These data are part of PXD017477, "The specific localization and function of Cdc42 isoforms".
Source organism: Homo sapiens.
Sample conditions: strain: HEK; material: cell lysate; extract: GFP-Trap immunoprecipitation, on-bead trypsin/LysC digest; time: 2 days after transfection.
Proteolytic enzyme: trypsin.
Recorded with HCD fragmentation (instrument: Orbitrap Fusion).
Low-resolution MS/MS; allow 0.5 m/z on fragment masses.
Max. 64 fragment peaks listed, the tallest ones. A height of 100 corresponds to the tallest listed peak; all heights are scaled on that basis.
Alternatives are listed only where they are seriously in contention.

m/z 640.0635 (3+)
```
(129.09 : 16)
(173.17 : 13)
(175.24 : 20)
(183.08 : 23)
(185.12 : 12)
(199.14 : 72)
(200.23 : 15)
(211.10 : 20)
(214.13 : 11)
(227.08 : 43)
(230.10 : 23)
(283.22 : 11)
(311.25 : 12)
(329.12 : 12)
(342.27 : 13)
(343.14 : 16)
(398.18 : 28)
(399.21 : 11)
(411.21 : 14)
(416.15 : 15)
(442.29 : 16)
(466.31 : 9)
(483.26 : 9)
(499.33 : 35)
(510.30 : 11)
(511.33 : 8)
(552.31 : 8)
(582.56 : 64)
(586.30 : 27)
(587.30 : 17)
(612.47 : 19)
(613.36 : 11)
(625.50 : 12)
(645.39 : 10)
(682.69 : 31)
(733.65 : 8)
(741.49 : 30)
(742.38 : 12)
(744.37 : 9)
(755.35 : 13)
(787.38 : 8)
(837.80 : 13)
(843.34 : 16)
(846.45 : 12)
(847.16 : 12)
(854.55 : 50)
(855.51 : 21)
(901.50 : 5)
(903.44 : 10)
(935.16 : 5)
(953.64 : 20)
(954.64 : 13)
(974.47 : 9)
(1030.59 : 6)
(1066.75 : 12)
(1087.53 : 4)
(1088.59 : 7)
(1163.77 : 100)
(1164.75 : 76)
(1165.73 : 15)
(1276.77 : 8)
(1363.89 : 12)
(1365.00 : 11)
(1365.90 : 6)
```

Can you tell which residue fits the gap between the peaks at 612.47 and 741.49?
Difference 129.02, in line with glutamate (E) (residue mass 129.04).

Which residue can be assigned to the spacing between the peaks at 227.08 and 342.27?
The gap is 115.19, which matches aspartate (D), residue mass 115.03.

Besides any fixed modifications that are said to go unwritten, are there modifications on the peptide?
No modification to report.

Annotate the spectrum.
175.24 is y1; 499.33 is y4; 612.47 is y5; 741.49 is y6; 854.55 is y7; 953.64 is y8; 1066.75 is y9; 1163.77 is y10; 582.56 is y10^2+; 1276.77 is y11; 1363.89 is y12; 682.69 is y12^2+; 846.45 is y15^2+; 903.44 is y16^2+; 227.08 is b2; 342.27 is b3; 755.35 is b7; 483.26 is b9^2+; 199.14 is a2; 742.38 is y6 M+1; 855.51 is y7 M+1; 954.64 is y8 M+1; 1164.75 is y10 M+1; 1365.00 is y12 M+1

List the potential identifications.
ILDNVSLPLVLELPVKR
Confidence in the match: near certain

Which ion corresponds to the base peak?
Peak at m/z 1163.77, assigned y10: the last 10 residues (PLVLELPVKR), charge 1+.

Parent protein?
Ubiquitin carboxyl-terminal hydrolase 38 (USP38, Q8NB14), residues 780 to 796.